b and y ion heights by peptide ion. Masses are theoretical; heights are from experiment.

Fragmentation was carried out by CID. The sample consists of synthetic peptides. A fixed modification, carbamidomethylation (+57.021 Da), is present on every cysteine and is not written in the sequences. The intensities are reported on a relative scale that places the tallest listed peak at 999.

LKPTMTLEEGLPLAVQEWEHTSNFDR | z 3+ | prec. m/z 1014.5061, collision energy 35
```text
> (438.702,10) "y7^2+"
> (571.327,10) "b5"
> (638.289,30) "y5"
> (655.855,30) "b12^2+"
> (672.375,10) "b6"
> (724.813,10) "y11^2+"
> (739.337,40) "y6"
> (747.915,20) "b14^2+"
> (774.347,30) "y12^2+"
> (785.459,40) "b7"
> (809.866,40) "y13^2+"
> (861.479,10) "b16^2+"
> (866.408,20) "y14^2+"
> (876.396,40) "y7"
> (914.502,260) "b8"
> (926.000,50) "b17^2+"
> (971.476,80) "y16^2+"
> (999.987,160) "y17^2+"
> (1005.438,90) "y8"
> (1043.544,20) "b9"
> (1064.508,80) "y18^2+"
> (1100.566,10) "b10"
> (1129.030,220) "y19^2+"
> (1152.091,20) "b20^2+"
> (1185.572,150) "y20^2+"
> (1191.518,50) "y9"
> (1202.615,20) "b21^2+"
> (1213.650,50) "b11"
> (1236.095,170) "y21^2+"
> (1301.616,70) "y22^2+"
> (1303.152,20) "b23^2+"
> (1320.560,20) "y10"
> (1352.140,20) "y23^2+"
> (1376.686,10) "b24^2+"
> (1400.666,999) "y24^2+"
> (1434.200,50) "b25^2+"
> (1448.619,20) "y11"
> (1547.687,10) "y12"
> (1828.861,30) "y15"
```

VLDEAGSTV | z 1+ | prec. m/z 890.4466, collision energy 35
```text
> (328.187,38) "b3"
> (434.225,139) "y5"
> (457.229,76) "b4"
> (528.266,329) "b5"
> (563.267,89) "y6"
> (585.288,329) "b6"
> (672.320,594) "b7"
> (678.294,139) "y7"
> (773.368,999) "b8"
> (791.378,51) "y8"
```

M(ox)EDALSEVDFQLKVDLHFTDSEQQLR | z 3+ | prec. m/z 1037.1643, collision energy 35
```text
> (392.112,52) "b3"
> (416.262,13) "y3"
> (438.215,13) "y7^2+"
> (463.149,104) "b4"
> (488.738,39) "y8^2+"
> (544.320,78) "y4"
> (576.233,78) "b5"
> (630.802,78) "y10^2+"
> (663.265,65) "b6"
> (673.363,78) "y5"
> (687.344,285) "y11^2+"
> (744.857,78) "y12^2+"
> (760.395,298) "y6"
> (761.858,91) "b13^2+"
> (792.308,78) "b7"
> (794.392,130) "y13^2+"
> (811.393,65) "b14^2+"
> (858.439,169) "y14^2+"
> (868.906,65) "b15^2+"
> (875.422,169) "y7"
> (891.376,182) "b8"
> (914.981,78) "y15^2+"
> (925.448,91) "b16^2+"
> (976.469,298) "y8"
> (979.010,156) "y16^2+"
> (993.977,285) "b17^2+"
> (1006.403,688) "b9"
> (1052.545,208) "y17^2+"
> (1067.512,91) "b18^2+"
> (1110.058,156) "y18^2+"
> (1118.036,13) "b19^2+"
> (1123.538,311) "y9"
> (1153.472,65) "b10"
> (1159.592,350) "y19^2+"
> (1175.549,467) "b20^2+"
> (1219.065,65) "b21^2+"
> (1224.114,104) "y20^2+"
> (1260.597,156) "y10"
> (1267.630,999) "y21^2+"
> (1281.530,39) "b11"
> (1283.586,52) "b22^2+"
> (1324.172,350) "y22^2+"
> (1347.616,39) "b23^2+"
> (1359.690,208) "y23^2+"
> (1373.681,65) "y11"
> (1394.614,39) "b12"
> (1411.645,26) "b24^2+"
> (1417.204,39) "y24^2+"
> (1468.187,26) "b25^2+"
> (1481.725,39) "y25^2+"
> (1488.708,39) "y12"
> (1522.709,39) "b13"
> (1587.776,26) "y13"
> (1621.778,26) "b14"
> (1715.871,13) "y14"
> (1736.805,104) "b15"
> (1849.889,26) "b16"
```

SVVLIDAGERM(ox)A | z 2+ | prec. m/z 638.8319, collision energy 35
```text
> (187.108,30) "b2"
> (237.090,70) "y2"
> (286.176,50) "b3"
> (325.650,20) "y6^2+"
> (383.163,20) "y7^2+"
> (393.191,150) "y3"
> (399.260,140) "b4"
> (439.705,20) "y8^2+"
> (496.247,80) "y9^2+"
> (512.344,140) "b5"
> (520.790,280) "b10^2+"
> (522.234,220) "y4"
> (545.782,240) "y10^2+"
> (579.255,559) "y5"
> (594.308,999) "b11^2+"
> (595.316,709) "y11^2+"
> (627.371,150) "b6"
> (650.293,190) "y6"
> (698.408,140) "b7"
> (755.430,50) "b8"
> (765.320,629) "y7"
> (878.404,539) "y8"
> (884.472,90) "b9"
> (991.488,10) "y9"
> (1040.573,230) "b10"
> (1090.556,90) "y10"
```

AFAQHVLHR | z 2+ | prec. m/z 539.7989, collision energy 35
```text
> (175.119,210) "y1"
> (219.113,270) "b2"
> (290.150,120) "b3"
> (312.178,400) "y2"
> (331.198,220) "y5^2+"
> (395.228,70) "y6^2+"
> (418.208,60) "b4"
> (425.262,859) "y3"
> (430.746,729) "y7^2+"
> (452.743,20) "b8^2+"
> (504.280,370) "y8^2+"
> (524.330,599) "y4"
> (555.267,240) "b5"
> (654.336,579) "b6"
> (661.389,999) "y5"
> (767.420,350) "b7"
> (789.448,240) "y6"
> (860.485,280) "y7"
> (904.479,380) "b8"
```

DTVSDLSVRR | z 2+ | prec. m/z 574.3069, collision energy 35
```text
> (175.119,40) "y1"
> (217.082,20) "b2"
> (316.150,599) "b3"
> (373.219,20) "y6^2+"
> (403.182,10) "b4"
> (416.735,40) "y7^2+"
> (466.270,40) "y8^2+"
> (516.793,20) "y9^2+"
> (517.320,999) "y4"
> (518.209,30) "b5"
> (630.405,90) "y5"
> (631.293,30) "b6"
> (832.464,20) "y7"
> (973.495,70) "b9"
```

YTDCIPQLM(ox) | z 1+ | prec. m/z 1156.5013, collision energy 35
```text
> (504.249,999) "y4"
> (617.333,30) "y5"
> (653.260,30) "b5"
> (777.363,20) "y6"
> (878.371,60) "b7"
> (892.390,10) "y7"
> (991.455,290) "b8"
```